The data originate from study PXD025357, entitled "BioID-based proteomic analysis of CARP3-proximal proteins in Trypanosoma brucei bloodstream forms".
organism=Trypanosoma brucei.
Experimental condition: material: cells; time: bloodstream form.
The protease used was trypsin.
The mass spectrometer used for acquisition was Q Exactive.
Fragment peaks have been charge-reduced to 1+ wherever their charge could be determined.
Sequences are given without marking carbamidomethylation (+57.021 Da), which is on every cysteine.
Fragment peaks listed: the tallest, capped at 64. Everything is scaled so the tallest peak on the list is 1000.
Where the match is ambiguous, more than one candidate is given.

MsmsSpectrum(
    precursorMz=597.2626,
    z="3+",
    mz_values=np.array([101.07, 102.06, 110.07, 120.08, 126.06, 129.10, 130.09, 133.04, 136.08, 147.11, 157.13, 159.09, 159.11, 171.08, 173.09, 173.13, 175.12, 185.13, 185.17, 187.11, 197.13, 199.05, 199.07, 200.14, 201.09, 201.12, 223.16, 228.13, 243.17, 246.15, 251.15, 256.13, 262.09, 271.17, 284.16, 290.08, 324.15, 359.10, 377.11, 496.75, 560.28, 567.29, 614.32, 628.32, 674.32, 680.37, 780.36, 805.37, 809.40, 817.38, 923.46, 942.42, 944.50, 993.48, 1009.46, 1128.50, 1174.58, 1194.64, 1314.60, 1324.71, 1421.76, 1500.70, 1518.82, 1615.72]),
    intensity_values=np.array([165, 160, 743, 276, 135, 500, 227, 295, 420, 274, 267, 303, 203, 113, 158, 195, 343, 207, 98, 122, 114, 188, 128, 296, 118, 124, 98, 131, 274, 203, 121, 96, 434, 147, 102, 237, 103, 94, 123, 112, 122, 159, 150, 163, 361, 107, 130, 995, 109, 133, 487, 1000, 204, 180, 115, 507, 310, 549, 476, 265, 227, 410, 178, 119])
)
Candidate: CESVSVWHMNANEAR 99%
Precursor error: -0.7 ppm | Share of listed intensity explained: 47% | Cleavages seen: 10 of 14 | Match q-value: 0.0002 | Residues the ladder does not order: C1-E2, S5-V6, A11-E13
Fragment matches: 175.12: y1 +R, 246.15: y2 +A, 560.28: y5 +ANE, 674.32: y6 +N, 805.37: y7 +M, 942.42: y8 +H, 1128.50: y9 +W, 1314.60: y11 +SV, 1500.70: y13 +SV, 290.08: b2 +CE, 377.11: b3 +S, 359.10: b3-H2O, 133.04: a1, 262.09: a2, 159.11: int(SV-CO), 173.09: int(EA-CO), 187.11: int(SV), 201.09: int(EA), 324.15: int(WH), 102.06: imm(E), 110.07: imm(H), 159.09: imm(W)